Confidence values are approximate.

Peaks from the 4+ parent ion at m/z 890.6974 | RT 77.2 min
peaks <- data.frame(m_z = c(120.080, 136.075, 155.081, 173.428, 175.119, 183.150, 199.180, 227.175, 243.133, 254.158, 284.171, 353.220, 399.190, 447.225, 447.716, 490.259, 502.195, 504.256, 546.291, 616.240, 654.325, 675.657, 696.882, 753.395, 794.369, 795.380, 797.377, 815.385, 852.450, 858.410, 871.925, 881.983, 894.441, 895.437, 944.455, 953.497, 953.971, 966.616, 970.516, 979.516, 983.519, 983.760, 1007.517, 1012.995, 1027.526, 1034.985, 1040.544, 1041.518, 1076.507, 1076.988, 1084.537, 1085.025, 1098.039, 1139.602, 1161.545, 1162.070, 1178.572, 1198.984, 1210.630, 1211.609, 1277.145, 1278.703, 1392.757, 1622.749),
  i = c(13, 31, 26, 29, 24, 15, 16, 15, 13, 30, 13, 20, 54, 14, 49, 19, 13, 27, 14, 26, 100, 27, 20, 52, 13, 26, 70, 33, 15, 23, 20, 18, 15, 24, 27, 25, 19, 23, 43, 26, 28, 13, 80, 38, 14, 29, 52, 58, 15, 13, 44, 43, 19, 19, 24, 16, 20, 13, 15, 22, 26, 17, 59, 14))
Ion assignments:
284.171,y2 +HK
654.325,y6
753.395,y7 +V
852.450,y8 +V
953.497,y9 +T
1040.544,y10 +S
1139.602,y11 +V
1392.757,y14 +PGV
696.882,y14++
1277.145,y25++
254.158,b2 +RP
797.377,b6
399.190,b6++
447.716,b7++ +P
1007.517,b8 +L
504.256,b8++
1622.749,b14
1034.985,b18++
1161.545,b21++ +VPG
944.455,b17-H2O++
979.516,a8
155.081,PG internal
353.220,VPGV internal
447.225,PSVY internal
502.195,PGMSE internal
546.291,PSVYV internal
616.240,PGMSEN internal
136.075,Y immonium
Rank 1: RPHDYQPLPGMSENPSVYVPGVVSTVVPDSAHK (good)
Chemical formula: C158H243N43O49S; Calculated mass: 3558.7566 Da; Error: +1.1 ppm; Source protein: Splicing factor U2AF 65 kDa subunit (U2AF2, P26368); Order not shown by the fragments: R1-P2, H3-Q6, P9-N14, P15-Y18, P20-G21, P28-A31, H32-K33

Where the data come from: Taxon: Homo sapiens. Recorded for this sample: strain: HaCaT; material: keratinocyte cell lysate; medium: DMEM with 10% fetal bovine serum. Cleavage enzyme: trypsin. How were the spectra acquired? On Orbitrap Fusion, using HCD.